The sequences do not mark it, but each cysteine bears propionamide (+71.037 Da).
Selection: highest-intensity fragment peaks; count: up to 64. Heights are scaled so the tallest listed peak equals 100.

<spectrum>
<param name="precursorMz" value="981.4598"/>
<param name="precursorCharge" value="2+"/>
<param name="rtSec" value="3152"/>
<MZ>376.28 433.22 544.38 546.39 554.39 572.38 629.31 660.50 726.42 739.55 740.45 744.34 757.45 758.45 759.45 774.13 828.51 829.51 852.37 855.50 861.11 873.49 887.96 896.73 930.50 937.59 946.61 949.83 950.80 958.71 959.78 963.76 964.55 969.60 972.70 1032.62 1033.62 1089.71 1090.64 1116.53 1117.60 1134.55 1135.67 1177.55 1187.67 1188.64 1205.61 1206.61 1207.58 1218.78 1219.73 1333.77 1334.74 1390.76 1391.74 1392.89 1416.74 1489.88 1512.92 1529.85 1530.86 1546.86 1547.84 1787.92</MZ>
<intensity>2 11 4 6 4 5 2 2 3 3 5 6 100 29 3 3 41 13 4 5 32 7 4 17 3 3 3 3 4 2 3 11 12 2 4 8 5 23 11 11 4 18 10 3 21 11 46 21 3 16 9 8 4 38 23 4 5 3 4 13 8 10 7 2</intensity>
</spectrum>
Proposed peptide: GLACGVGDEGGFAPNLGSNR
How sure: 0.99
Also possible: nothing close
PTMs: only the fixed ones | Formula: C81H128N26O29S | Calculated mass: 1960.9061 Da | Share of listed intensity explained: 92% | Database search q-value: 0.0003 | Organism: Clostridioides difficile | Precursor neutral mass: 1960.905 Da
Peaks accounted for: 376.28 y(3), 433.22 y(4), 546.39 y(5), 660.50 y(6), 757.45 y(7), 828.51 y(8), 1032.62 y(10), 1089.71 y(11), 1218.78 y(12), 1333.77 y(13), 1390.76 y(14), 1489.88 y(15), 1546.86 y(16), 774.13 y(16)++, 861.11 y(17)++, 896.73 y(18)++, 572.38 b(6), 629.31 b(7), 744.34 b(8), 873.49 b(9), 930.50 b(10), 1134.55 b(12), 1205.61 b(13), 1416.74 b(15), 1529.85 b(16), 1787.92 b(19), 739.55 y(7)-H2O, 740.45 y(7)-NH3, 958.71 y(9)-NH3, 554.39 b(6)-H2O, 726.42 b(8)-H2O, 855.50 b(9)-H2O, 969.60 b(11)-H2O, 1116.53 b(12)-H2O, 1187.67 b(13)-H2O, 1512.92 b(16)-NH3, 544.38 a(6), 1177.55 a(13), 972.70 parent-H2O++, 758.45 y(7) isotope, 829.51 y(8) isotope, 1033.62 y(10) isotope, 1090.64 y(11) isotope, 1117.60 b(12)-H2O isotope, 1135.67 b(12) isotope, 1188.64 b(13)-H2O isotope, 1206.61 b(13) isotope, 1219.73 y(12) isotope, 1334.74 y(13) isotope, 1391.74 y(14) isotope, 1530.86 b(16) isotope, 1547.84 y(16) isotope

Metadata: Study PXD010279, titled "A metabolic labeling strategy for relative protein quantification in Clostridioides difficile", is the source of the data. The sample was taken from Clostridioides difficile 630. Conditions of this sample: strain: 630Δerm; material: cells; extract: cytosolic protein fraction; medium: brain heart infusion (BHI) complex medium; time: late exponential phase; internal standard: 15N-labelled cells grown on 15N-CDCM. Proteolysis was carried out with trypsin. Setup: LTQ Orbitrap Velos, CID. Fragment m/z values are accurate only to about 0.5.